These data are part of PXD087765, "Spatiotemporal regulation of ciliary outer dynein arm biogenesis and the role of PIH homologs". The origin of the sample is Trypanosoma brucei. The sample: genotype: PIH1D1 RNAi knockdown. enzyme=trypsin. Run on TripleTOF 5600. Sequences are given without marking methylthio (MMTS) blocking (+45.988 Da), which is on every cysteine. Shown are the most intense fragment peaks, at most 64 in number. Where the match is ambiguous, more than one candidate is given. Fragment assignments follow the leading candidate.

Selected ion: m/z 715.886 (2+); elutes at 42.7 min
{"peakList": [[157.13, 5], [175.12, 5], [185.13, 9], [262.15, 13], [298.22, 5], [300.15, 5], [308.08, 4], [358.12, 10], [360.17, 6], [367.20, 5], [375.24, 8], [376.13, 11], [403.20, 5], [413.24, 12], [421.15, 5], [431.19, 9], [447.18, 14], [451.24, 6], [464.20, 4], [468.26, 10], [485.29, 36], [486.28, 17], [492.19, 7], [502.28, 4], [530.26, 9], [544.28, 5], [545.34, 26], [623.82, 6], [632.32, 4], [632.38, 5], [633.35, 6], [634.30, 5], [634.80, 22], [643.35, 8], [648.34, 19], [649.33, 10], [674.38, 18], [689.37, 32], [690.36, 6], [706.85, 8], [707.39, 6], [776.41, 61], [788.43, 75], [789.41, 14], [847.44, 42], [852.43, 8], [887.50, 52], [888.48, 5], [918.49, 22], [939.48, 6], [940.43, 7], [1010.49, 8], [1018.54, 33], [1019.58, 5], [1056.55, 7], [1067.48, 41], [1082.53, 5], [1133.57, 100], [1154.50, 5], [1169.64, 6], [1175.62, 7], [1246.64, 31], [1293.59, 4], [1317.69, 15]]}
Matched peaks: {"157.13": "a2", "175.12": "y1", "185.13": "b2", "262.15": "y2", "298.22": "b3", "375.24": "y3", "413.24": "b4", "544.28": "b5", "545.34": "y5", "623.82": "y11^2+", "643.35": "b6", "674.38": "y6", "707.39": "precursor-NH3^2+", "788.43": "y7", "887.50": "y8", "1018.54": "y9", "1056.55": "b10", "1133.57": "y10", "1169.64": "b11", "1246.64": "y11", "1317.69": "y12"}
Sequence: IAIDMVNEGLISR
ID confidence: almost certain
PTMs: none; Calculated mass: 1429.7599 Da; Bond coverage: 11 of 12; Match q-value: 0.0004; Species: Trypanosoma brucei; Precursor neutral mass: 1429.757 Da; Order taken from the database: G9-L10